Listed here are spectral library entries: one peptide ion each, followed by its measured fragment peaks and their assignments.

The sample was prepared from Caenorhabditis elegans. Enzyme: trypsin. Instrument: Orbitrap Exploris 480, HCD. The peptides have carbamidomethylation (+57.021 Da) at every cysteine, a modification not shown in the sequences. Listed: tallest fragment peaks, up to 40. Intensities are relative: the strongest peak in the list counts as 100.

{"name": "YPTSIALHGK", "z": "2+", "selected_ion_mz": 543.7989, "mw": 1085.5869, "mz": [120.081, 129.102, 136.075, 147.112, 171.111, 186.123, 187.108, 195.088, 199.106, 204.133, 233.127, 261.122, 268.127, 286.138, 318.144, 341.191, 354.216, 362.167, 404.738, 413.738, 419.237, 431.191, 444.251, 453.260, 454.276, 462.267, 522.304, 525.312, 526.300, 534.790, 559.269, 595.348, 623.347, 638.394, 720.389, 725.425, 808.460, 826.470, 836.456, 923.523], "relInt": [4, 9, 73, 5, 13, 4, 4, 4, 17, 19, 27, 20, 6, 4, 3, 25, 4, 6, 11, 5, 4, 4, 3, 10, 9, 100, 5, 28, 5, 8, 3, 3, 8, 14, 4, 46, 6, 68, 7, 24], "label": ["", "y1-H2O", "Y immonium", "y1", "internal PT-CO", "y2-H2O", "y2-NH3", "internal HG", "internal PT", "y2", "a2", "b2", "internal PTS-H2O", "internal PTS", "", "y3", "", "b3", "y8-H2O++", "y8++", "", "b4-H2O", "", "y9-H2O++", "y4", "y9++", "", "y5", "", "p-H2O++", "", "", "", "y6", "", "y7", "y8-H2O", "y8", "", "y9"]}
Confidence: 99%

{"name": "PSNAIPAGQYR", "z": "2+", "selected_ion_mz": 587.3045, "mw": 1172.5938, "mz": [129.101, 136.075, 147.112, 155.081, 157.096, 171.149, 173.091, 175.118, 183.075, 185.091, 201.086, 212.102, 240.096, 258.107, 281.124, 299.134, 311.170, 315.201, 329.180, 339.164, 342.174, 353.145, 357.174, 370.170, 402.232, 438.233, 455.260, 456.245, 483.254, 517.259, 618.306, 691.348, 717.373, 804.435, 816.441, 875.460, 915.508, 972.530, 989.518, 1076.546], "relInt": [32, 5, 8, 6, 7, 5, 17, 4, 16, 4, 9, 12, 5, 19, 5, 13, 36, 23, 10, 22, 7, 4, 9, 40, 16, 10, 9, 5, 6, 8, 32, 100, 51, 10, 66, 7, 4, 16, 9, 9], "label": ["", "Y immonium", "", "", "a2", "", "", "y1", "", "b2", "", "", "", "", "b3-H2O", "b3", "", "", "", "", "a4", "b4-NH3", "", "b4", "", "y8++", "a5", "", "b5", "", "", "y6", "", "y7", "", "y8", "", "", "y9", "y10"]}
Confidence: 99%

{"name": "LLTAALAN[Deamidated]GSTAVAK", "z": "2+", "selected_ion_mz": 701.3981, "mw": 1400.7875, "mz": [120.080, 129.101, 147.112, 169.059, 173.092, 175.119, 186.086, 199.180, 207.113, 218.149, 227.175, 244.128, 267.116, 273.133, 285.154, 288.202, 310.212, 328.222, 357.213, 372.209, 372.705, 375.233, 381.247, 452.287, 470.294, 605.215, 633.353, 646.342, 743.401, 748.384, 814.440, 815.428, 819.418, 932.498, 933.520, 1003.543, 1031.547, 1074.565, 1102.574, 1175.629], "relInt": [11, 25, 14, 17, 14, 10, 42, 46, 9, 12, 36, 29, 9, 14, 10, 16, 10, 16, 24, 29, 16, 13, 16, 14, 17, 9, 19, 20, 100, 67, 19, 11, 89, 54, 19, 42, 10, 19, 11, 27], "label": ["", "y1-H2O", "y1", "", "internal TA", "", "", "a2", "", "y2", "b2", "internal TAA", "", "", "", "", "b3-H2O", "b3", "internal LTAA", "", "", "", "b4-H2O", "b5-H2O", "b5", "", "y7", "", "", "y8", "", "", "y9", "y10", "", "y11", "", "y12", "", "y13"]}
Confidence: 99%